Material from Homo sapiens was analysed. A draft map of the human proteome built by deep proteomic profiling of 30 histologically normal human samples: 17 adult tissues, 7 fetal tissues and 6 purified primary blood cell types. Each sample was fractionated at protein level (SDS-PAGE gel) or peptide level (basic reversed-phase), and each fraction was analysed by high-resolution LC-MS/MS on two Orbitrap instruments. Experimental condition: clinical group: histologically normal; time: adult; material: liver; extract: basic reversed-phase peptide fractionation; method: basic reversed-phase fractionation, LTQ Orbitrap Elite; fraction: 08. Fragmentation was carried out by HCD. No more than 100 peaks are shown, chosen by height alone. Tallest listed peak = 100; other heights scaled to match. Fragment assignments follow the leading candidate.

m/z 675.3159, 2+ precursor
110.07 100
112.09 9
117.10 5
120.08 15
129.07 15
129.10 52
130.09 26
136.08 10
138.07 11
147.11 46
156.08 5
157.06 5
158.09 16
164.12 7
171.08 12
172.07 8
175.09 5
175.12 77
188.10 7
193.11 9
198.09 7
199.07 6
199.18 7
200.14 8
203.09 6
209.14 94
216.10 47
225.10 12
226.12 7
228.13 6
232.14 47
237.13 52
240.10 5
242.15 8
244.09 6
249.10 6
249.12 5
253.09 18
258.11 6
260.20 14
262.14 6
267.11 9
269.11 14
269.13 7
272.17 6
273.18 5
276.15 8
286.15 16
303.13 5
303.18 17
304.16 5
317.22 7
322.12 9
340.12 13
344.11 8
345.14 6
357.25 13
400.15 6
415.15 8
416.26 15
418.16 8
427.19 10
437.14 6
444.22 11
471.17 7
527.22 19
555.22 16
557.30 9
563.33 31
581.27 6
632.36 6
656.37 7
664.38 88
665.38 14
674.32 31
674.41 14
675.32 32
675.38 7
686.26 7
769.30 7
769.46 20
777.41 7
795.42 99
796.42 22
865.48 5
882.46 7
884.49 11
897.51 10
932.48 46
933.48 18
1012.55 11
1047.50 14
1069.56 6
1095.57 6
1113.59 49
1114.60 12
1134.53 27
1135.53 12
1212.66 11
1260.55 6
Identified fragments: 110.07 [H immonium], 112.09 [R-17 immonium], 120.08 [F immonium], 158.09 [y1-17], 175.12 [y1], 188.10 [a2], 198.09 [b2-18], 199.07 [b2-17], 216.10 [b2], 225.10 [DH-28 internal], 242.15 [LQ internal], 249.12 [TF internal], 253.09 [DH internal], 269.11 [b5-18(2+)], 286.15 [y2-17], 303.13 [b3], 303.18 [y2], 322.12 [SDH-18 internal], 340.12 [SDH internal], 400.15 [b4-18], 416.26 [y3], 418.16 [b4], 471.17 [SDHM internal], 527.22 [a5], 555.22 [b5], 563.33 [y4], 664.38 [y5], 665.38 [y5 iso1], 686.26 [b6], 769.30 [b7-18], 777.41 [y6-18], 795.42 [y6], 796.42 [y6 iso1], 932.48 [y7], 933.48 [y7 iso1], 1047.50 [y8], 1134.53 [y9], 1135.53 [y9 iso1]
Candidate: TNSDHMTFLQR
Confidence in the match: secure
Lower-ranked matches: none in contention
PTMs: none
Monoisotopic mass: 1348.6194 Da
Mass error: -1.6 ppm
Matched intensity: 50%
Bond coverage: 9 of 10
Residues the ladder does not order: T1-N2